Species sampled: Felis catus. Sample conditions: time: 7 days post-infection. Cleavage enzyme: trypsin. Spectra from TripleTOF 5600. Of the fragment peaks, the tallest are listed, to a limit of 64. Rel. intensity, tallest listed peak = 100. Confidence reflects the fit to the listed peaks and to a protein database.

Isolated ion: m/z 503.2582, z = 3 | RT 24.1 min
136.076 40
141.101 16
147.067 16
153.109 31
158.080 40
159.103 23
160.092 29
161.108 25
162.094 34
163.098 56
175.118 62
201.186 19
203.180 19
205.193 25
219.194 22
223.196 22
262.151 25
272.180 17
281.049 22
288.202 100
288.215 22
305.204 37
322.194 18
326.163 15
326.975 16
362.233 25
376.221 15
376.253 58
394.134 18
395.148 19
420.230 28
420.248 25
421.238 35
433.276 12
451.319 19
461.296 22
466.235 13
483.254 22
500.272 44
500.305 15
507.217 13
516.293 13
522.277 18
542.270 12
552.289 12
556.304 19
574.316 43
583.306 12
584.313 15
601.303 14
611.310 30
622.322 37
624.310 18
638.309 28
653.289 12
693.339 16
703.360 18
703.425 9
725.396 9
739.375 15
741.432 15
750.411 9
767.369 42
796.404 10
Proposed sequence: [+304.2054]-AM[+15.9949]DEIQPDLR
Probability: 95%
Mods: an iTRAQ 8-plex tag on the N-terminus and oxidation on M2
Precursor mass error: -8.4 ppm
Matched intensity: 27%
Bonds covered: 5 of 9
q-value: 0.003
Taxon: Felis catus
Order not shown by the fragments: M2-D3, I5-D8
Fragment matches:
175.118: y(1)
288.202: y(2)
376.253: b(1)
483.254: y(4)-NH3
574.316: b(3)-CH4SO
611.310: y(5)-NH3
638.309: b(3)
703.360: b(4)-CH4SO
741.432: y(6)
767.369: b(4)